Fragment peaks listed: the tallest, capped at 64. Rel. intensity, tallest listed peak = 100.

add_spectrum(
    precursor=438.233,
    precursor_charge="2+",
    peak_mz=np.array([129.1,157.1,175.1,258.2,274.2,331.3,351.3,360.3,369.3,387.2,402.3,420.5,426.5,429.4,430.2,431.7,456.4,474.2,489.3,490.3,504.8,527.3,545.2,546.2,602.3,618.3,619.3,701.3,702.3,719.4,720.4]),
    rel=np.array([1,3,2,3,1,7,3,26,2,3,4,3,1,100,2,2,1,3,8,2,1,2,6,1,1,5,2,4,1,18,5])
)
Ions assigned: 175.1 [y1 +R] | 274.2 [y2 +V] | 331.3 [y3 +G] | 402.3 [y4 +A] | 489.3 [y5 +S] | 618.3 [y6 +E] | 719.4 [y7 +T] | 360.3 [y7 2+] | 258.2 [b3 +GVT] | 387.2 [b4 +E] | 474.2 [b5 +S] | 545.2 [b6 +A] | 602.3 [b7 +G] | 429.4 [prec-H2O 2+] | 490.3 [y5 M+1] | 546.2 [b6 M+1] | 619.3 [y6 M+1] | 720.4 [y7 M+1]
Matches:
  GVTESAGVR, probability 99%
Modified residues: none; Theoretical neutral mass: 874.4508 Da; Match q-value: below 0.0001; Order not shown by the fragments: G1-V2

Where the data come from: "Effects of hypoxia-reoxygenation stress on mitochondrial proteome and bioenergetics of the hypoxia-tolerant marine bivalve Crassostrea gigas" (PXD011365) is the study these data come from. Sample from Magallana gigas. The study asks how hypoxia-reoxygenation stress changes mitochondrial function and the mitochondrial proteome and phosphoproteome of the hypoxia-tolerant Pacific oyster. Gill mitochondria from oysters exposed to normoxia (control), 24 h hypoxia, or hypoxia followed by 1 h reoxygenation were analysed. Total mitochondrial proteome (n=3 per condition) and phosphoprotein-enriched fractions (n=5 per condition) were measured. Sample conditions: material: gill mitochondria; extract: phosphoprotein-enriched mitochondrial proteins. Cleaved with trypsin. Expect fragment mass errors of up to 0.5 m/z.